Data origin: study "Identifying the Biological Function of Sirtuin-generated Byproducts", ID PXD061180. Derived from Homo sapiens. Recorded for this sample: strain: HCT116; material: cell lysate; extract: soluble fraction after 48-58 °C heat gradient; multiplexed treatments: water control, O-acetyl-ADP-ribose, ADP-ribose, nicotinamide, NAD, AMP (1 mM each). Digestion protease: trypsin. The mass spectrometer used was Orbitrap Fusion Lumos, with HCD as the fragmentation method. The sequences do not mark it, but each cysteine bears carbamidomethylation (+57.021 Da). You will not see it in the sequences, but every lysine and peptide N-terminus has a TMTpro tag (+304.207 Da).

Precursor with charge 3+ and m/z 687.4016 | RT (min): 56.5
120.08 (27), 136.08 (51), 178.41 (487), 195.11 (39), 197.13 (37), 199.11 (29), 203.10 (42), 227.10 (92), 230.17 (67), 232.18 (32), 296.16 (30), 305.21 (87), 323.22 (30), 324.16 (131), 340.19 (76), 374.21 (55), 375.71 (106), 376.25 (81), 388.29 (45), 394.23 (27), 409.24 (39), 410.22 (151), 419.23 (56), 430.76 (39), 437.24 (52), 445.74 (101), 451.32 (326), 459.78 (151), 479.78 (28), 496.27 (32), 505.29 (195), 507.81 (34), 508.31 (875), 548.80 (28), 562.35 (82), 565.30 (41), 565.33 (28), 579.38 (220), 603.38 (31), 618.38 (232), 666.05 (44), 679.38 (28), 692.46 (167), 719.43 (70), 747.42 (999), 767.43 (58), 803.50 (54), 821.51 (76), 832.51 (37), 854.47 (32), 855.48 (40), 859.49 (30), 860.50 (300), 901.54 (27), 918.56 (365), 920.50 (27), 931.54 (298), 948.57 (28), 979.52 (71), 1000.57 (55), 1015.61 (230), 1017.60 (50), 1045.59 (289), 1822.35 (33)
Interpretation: AELEIANPPELQK
Chance of being right: 0.99
Precursor error: +0.9 ppm
Intensity explained: 73%
Bonds covered: 12 of 12
Taxon: Homo sapiens
Precursor neutral mass: 2059.183 Da
Explained peaks: 195.11: PP internal, 199.11: PE-CO internal, 227.10: PE internal, 305.21: cleaved tag, 324.16: PPE internal, 376.25: b1, 437.24: PPEL internal, 451.32: y1, 459.78: y5 2+, 505.29: b2, 508.31: y6 2+, 562.35: y2-NH3, 565.30: PPELQ internal, 565.33: y7 2+, 579.38: y2, 618.38: b3, 692.46: y3, 719.43: a4, 747.42: b4, 803.50: y4-H2O, 821.51: y4, 832.51: a5, 860.50: b5, 918.56: y5, 931.54: b6, 1015.61: y6, 1017.60: a7, 1045.59: b7